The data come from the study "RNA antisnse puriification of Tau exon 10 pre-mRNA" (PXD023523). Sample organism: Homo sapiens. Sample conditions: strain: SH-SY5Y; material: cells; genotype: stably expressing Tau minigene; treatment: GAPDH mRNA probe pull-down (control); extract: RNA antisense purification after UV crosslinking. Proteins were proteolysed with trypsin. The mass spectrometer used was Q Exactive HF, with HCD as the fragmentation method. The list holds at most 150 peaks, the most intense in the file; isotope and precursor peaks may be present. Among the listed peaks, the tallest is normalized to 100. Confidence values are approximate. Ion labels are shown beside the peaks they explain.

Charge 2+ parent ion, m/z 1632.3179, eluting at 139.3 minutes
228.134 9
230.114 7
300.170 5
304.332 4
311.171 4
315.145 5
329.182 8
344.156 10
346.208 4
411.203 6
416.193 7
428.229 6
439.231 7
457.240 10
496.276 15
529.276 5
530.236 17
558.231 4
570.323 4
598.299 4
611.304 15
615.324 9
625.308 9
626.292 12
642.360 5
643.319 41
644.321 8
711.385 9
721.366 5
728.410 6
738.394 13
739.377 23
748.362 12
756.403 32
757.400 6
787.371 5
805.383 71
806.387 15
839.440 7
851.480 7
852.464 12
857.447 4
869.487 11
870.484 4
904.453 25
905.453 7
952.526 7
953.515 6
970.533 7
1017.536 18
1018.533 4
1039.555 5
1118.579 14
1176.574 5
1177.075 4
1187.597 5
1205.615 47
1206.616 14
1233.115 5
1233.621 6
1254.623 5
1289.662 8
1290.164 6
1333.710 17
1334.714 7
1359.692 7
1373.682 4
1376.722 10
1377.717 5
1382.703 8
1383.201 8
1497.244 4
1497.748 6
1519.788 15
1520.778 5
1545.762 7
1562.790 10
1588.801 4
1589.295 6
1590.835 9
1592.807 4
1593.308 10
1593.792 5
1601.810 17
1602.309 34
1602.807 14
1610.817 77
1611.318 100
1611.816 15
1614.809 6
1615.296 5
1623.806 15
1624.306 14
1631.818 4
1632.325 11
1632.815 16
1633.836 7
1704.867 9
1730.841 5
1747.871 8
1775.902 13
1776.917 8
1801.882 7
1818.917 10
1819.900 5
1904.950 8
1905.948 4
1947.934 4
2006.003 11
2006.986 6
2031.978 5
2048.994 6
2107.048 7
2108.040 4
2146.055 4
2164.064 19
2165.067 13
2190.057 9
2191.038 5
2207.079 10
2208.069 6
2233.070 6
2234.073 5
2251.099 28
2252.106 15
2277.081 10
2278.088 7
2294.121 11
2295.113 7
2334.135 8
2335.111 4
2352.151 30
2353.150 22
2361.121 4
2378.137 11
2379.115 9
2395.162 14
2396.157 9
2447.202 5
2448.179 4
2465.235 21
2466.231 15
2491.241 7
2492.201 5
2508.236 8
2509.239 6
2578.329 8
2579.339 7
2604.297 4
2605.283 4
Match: no peptide assigned
Observed mass: 3262.621 Da